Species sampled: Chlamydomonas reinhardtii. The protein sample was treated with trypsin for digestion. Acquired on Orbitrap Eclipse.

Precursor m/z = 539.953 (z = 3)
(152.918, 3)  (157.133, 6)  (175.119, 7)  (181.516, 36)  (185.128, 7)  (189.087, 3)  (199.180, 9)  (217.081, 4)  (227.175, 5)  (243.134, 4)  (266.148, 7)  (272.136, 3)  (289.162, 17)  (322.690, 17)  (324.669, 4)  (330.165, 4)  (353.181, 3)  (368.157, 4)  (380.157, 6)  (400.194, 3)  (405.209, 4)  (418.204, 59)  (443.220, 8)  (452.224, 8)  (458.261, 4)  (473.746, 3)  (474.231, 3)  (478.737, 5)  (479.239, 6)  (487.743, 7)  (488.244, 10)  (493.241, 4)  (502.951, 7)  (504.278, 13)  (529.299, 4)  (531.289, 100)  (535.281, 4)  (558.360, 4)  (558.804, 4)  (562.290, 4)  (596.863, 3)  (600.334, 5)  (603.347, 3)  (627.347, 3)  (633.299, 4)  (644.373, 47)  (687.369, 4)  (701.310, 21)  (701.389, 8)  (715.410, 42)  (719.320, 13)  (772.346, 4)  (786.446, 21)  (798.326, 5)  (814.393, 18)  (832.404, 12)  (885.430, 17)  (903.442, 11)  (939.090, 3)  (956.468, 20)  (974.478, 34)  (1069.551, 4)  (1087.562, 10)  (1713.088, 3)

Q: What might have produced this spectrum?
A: ESSAKSEIAALLENR
Estimated confidence: 99%
Alternative assignments: none

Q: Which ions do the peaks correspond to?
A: {"IA-CO internal": 157.133, "y1": 175.119, "IA internal": 185.128, "a2": 189.087, "LL-CO internal": 199.180, "b2": 217.081, "LL internal": 227.175, "EI internal": 243.134, "y4^2+": 266.148, "y2-NH3": 272.136, "y2": 289.162, "y5^2+": 322.690, "SEI internal": 330.165, "y3-H2O": 400.194, "y3": 418.204, "b9-H2O^2+": 443.220, "b9^2+": 452.224, "KSEI internal": 458.261, "b10-H2O^2+": 478.737, "b10^2+": 487.743, "y4": 531.289, "b11-H2O^2+": 535.281, "y5-NH3": 627.347, "y5": 644.373, "b7-H2O": 701.310, "y13^2+": 701.389, "y6": 715.410, "b7": 719.320, "y7": 786.446, "b8-H2O": 814.393, "b8": 832.404, "b9-H2O": 885.430, "b9": 903.442, "b10-H2O": 956.468, "b10": 974.478, "b11-H2O": 1069.551, "b11": 1087.562}